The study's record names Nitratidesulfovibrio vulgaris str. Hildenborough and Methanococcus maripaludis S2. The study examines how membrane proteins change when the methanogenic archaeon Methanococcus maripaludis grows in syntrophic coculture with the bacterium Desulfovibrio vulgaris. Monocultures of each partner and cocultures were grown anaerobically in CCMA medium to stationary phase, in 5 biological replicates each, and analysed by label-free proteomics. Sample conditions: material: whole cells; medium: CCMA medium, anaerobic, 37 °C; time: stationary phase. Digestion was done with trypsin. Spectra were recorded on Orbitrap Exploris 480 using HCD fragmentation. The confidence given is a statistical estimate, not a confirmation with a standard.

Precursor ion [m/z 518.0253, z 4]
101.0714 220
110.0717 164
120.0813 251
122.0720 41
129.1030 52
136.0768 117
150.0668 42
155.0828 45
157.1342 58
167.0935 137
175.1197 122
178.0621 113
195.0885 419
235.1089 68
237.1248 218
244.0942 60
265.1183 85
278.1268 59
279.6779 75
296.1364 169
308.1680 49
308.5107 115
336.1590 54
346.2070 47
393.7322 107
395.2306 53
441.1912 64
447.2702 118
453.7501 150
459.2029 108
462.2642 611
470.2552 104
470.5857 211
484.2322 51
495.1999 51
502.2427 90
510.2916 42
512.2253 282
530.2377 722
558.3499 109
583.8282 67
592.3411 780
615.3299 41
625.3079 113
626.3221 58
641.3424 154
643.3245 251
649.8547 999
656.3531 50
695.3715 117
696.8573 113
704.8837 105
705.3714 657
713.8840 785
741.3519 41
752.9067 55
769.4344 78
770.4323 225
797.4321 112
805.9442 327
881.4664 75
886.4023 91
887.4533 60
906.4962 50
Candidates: {"GHTYAIQDFLHIDRINR": "99%"}
PTMs: none
Monoisotopic mass: 2068.0603 Da
Intensity explained: 87%
Bond coverage: 12 of 16
From protein: Cytochrome c nitrite reductase subunit NrfA (nrfA, Q72EF3)
Position in protein: 120-136
Residues the ladder does not order: G1-H2, I12-D13, R14-N16
Assignments:
* 101.0714 = imm. Q
* 110.0717 = imm. H
* 120.0813 = imm. F
* 136.0768 = imm. Y
* 167.0935 = a2
* 175.1197 = y1
* 195.0885 = b2
* 235.1089 = internal-YA
* 237.1248 = internal-TY-CO
* 244.0942 = internal-QD
* 265.1183 = internal-TY
* 278.1268 = b3-H2O
* 279.6779 = y4^2
* 296.1364 = b3
* 308.5107 = y7^3
* 336.1590 = internal-TYA
* 346.2070 = y8^3
* 393.7322 = y6^2
* 395.2306 = y9^3
* 441.1912 = b4-H2O
* 453.7501 = y7-NH3^2
* 459.2029 = b4
* 462.2642 = y7^2
* 502.2427 = a5
* 510.2916 = y8-NH3^2
* 512.2253 = b5-H2O
* 530.2377 = b5
* 558.3499 = y4
* 583.8282 = y9-NH3^2
* 592.3411 = y9^2
* 615.3299 = a6
* 625.3079 = b6-H2O
* 641.3424 = y10-NH3^2
* 643.3245 = b6
* 649.8547 = y10^2
* 656.3531 = y5-NH3
* 704.8837 = y11-H2O^2
* 705.3714 = y11-NH3^2
* 713.8840 = y11^2
* 769.4344 = y6-NH3
* 770.4323 = y12^2
* 797.4321 = y13-NH3^2
* 805.9442 = y13^2
* 886.4023 = b8
* 906.4962 = y7-NH3